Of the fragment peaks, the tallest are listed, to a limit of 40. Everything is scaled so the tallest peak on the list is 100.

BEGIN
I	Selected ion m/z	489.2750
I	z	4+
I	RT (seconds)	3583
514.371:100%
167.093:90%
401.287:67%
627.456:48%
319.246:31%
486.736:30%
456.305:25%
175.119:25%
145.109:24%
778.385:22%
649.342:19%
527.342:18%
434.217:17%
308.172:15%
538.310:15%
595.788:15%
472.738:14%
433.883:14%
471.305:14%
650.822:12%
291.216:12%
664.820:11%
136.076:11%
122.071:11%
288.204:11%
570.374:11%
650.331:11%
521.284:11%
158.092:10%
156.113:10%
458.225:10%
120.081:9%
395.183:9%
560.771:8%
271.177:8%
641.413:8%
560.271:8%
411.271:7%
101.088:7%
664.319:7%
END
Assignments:
ion	m/z
y1+ +R	175.119
y2+ +L	288.204
y3+ +I	401.287
y4+ +L	514.371
y5+ +L	627.456
b1+ +(+144.10)-Y	308.172
b4+ +VGG	521.284
b5+ +Q	649.342
b6+ +E	778.385
b7++ +H(+57.02)	486.736
b8++ +F	560.271
b9++ +A	595.788
b10++ +H	664.319
y1-NH3+	158.092
y2-NH3+	271.177
imm(F)	120.081
imm(Y)	136.076
intact tag	145.109
b8++ isotope	560.771
Sequence: (+144.10)-YVGGQEH(+57.02)FAHLLILR
Conf.: about even, 50%
Lower-ranked matches: (+144.10)-YVGGQEHFAH(+57.02)LLILR [less likely, 25%]
Too few site-determining ions to place the modification firmly.
Precursor neutral mass: 1953.071 Da

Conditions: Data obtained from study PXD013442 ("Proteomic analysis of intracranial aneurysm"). The sample was prepared from Homo sapiens. Recorded for this sample: material: brain vessel tissue; groups in itraq mix: control and three intracranial aneurysm subgroups (pooled). Digestion enzyme: trypsin. The spectra come from LTQ Orbitrap, and fragmentation was by HCD.